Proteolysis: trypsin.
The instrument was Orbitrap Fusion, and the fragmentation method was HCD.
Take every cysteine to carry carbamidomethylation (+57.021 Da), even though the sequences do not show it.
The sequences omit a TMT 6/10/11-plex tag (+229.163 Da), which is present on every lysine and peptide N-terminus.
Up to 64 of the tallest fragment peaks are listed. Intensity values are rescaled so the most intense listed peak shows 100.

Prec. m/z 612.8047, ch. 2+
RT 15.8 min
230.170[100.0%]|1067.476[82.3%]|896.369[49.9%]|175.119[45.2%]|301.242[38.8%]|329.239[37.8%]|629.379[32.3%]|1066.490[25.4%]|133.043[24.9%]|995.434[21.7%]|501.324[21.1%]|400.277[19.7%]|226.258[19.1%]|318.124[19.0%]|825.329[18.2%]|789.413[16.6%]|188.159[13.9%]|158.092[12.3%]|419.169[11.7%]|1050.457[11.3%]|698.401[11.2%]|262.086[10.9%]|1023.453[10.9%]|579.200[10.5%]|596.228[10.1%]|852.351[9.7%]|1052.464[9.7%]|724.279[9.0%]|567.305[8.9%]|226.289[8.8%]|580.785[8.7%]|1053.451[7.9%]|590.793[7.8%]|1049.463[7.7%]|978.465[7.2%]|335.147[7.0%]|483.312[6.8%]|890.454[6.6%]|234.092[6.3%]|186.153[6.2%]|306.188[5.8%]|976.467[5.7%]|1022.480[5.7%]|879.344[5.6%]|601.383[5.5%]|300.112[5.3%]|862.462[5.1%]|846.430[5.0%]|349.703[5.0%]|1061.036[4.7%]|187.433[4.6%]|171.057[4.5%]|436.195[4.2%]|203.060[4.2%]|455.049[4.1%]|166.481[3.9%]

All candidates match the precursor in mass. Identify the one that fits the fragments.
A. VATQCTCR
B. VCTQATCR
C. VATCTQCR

A: VATQCTCR. Match counts for b and y ions: 13 for A, 7 for B and 9 for C.

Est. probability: 99%
Peak identities:
230.17	whole tag
896.37	y(7)
175.12	y(1)
301.24	a(1)
329.24	b(1)
629.38	b(4)
133.04	Imm-C(cam)
501.32	b(3)
400.28	b(2)
318.12	y(2)-NH3
825.33	y(6)
789.41	b(5)
158.09	y(1)-NH3
419.17	y(3)-NH3
262.09	CT internal
579.20	y(4)-NH3
596.23	y(4)
724.28	y(5)
335.15	y(2)
483.31	b(3)-H2O
890.45	b(6)
234.09	CT-CO internal
879.34	y(7)-NH3
601.38	a(4)
862.46	a(6)
436.20	y(3)